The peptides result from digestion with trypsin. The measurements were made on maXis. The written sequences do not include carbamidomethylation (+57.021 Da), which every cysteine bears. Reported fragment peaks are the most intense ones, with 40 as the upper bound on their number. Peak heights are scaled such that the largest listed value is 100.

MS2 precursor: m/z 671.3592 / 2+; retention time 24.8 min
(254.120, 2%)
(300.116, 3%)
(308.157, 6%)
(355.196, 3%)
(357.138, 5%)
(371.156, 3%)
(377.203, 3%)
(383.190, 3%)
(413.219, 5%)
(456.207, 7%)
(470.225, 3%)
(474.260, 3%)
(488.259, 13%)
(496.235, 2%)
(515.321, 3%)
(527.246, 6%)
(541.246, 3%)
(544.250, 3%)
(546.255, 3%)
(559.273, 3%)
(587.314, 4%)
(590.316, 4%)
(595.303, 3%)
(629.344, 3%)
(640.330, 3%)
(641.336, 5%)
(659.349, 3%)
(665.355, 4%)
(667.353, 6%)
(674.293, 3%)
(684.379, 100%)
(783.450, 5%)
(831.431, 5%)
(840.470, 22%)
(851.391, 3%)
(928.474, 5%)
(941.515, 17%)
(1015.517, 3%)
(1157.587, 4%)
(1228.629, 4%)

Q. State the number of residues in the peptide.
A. Residue count: 13.

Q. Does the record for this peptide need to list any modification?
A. No, none.

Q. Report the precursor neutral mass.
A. 1340.704 Da, found by subtracting 1.00728 from the m/z and multiplying the difference by 2.

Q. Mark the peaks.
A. [(488.26, "y4"), (684.38, "y6"), (783.45, "y7"), (840.47, "y8"), (941.52, "y9"), (1157.59, "y11"), (1228.63, "y12"), (559.27, "b6"), (667.35, "y6-NH3"), (383.19, "b4-H2O"), (640.33, "b7-H2O"), (355.20, "internal TGVP")]

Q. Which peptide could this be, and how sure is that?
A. IASETGVPVGQQR
Certainty: very strong, 99%
Not ruled out: -

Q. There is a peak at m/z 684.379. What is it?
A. The annotation at m/z 684.379 is y6, which stands for the last 6 residues (PVGQQR), charge 1+.

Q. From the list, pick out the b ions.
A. b6.